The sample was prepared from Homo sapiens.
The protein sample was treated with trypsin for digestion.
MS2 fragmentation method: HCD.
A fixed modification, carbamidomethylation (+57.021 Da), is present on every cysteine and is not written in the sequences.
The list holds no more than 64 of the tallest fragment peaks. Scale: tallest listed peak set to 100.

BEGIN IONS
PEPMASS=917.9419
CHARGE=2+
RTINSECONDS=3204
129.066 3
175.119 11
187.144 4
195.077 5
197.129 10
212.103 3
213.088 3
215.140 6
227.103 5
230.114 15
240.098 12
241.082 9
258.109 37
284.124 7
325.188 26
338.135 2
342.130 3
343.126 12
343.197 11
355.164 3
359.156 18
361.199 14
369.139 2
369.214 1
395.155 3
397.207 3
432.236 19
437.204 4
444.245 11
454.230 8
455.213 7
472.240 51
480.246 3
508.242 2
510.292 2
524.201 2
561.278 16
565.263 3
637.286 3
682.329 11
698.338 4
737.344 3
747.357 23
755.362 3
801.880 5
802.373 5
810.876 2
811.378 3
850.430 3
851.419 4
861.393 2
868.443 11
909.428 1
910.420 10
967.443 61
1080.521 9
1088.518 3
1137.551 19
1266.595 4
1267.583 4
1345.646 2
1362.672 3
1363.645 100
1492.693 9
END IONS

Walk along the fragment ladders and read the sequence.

The precursor ion at m/z 917.9419 carries charge 2+, so its neutral mass is 1833.869 Da.

y series from the C-terminal end, starting value H2O + H+ (19.018):
y1 175.119: +156.101 = R
y2 361.199: +186.080 = W
y3 432.236: +71.037 = A
y4 561.278: +129.042 = E
y5 747.357: +186.079 = W
y6 910.420: +163.063 = Y
y7 967.443: +57.023 = G
y8 1080.521: +113.078 = L/I
y9 1137.551: +57.030 = G
y10 1266.595: +129.044 = a gap consistent with E
y11 1363.645: +97.050 = P
y12 1492.693: +129.048 = E
Step from the final y ion to the whole peptide (MH+): 342.18 = possibly R + W

The b series goes from the N-terminus, and its starting value is a proton (1.007):
b2 215.140: +214.133 = possibly L/I + T
b3 343.197: +128.057 = Q
b4 472.240: +129.043 = E
b6 698.338: +226.098 = possibly E + P
b7 755.362: +57.024 = G
b8 868.443: +113.081 = L/I
b10 1088.518: +220.075 = possibly G + Y

These steps get as far as [214.133 Da]QEP[129.044 Da]GLGYWEAWR, leaving the gaps open. L = Leu or Ile.

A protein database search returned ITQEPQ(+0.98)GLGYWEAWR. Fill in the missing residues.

214.133: IT, 214.132 by calculation
129.044: Q(+0.98), 129.043 by calculation
The peptide's calculated mass is 1833.869 Da.

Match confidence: almost certain, 99%
Peaks accounted for: y_11 1363.645 | y_7 967.443 | b_4 472.240 | int(QE) 258.109 | b_3-H2O 325.188 | y_5 747.357 | y_9 1137.551 | y_3 432.236 | int(TQE) 359.156 | y_4 561.278 | int(TQ) 230.114 | y_2 361.199 | int(QE-H2O) 240.098 | b_8 868.443 | y_1 175.119 | y_11(2+) 682.329 | a_4 444.245 | b_3 343.197 | b_2-H2O 197.129 | y_6 910.420 | y_12 1492.693 | y_8 1080.521 | b_4-H2O 454.230 | b_4-NH3 455.213 | int(PQ(+0.98)G) 284.124 | b_2 215.140 | int(EP) 227.103 | y_13-H2O(2+) 801.880 | b_8-NH3 851.419 | y_10 1266.595 | a_2 187.144 | b_6 698.338 | int(TQ-H2O) 212.103 | b_8-H2O 850.430 | b_10 1088.518 | y_13(2+) 13C 811.378 | b_7 755.362 | int(PQ(+0.98)GL) 397.207 | b_7-H2O 737.344 | int(QEP) 355.164 | y_13(2+) 810.876 | y_11-H2O 1345.646 | y_14(2+) 861.393 | precursor-NH3(2+) 909.428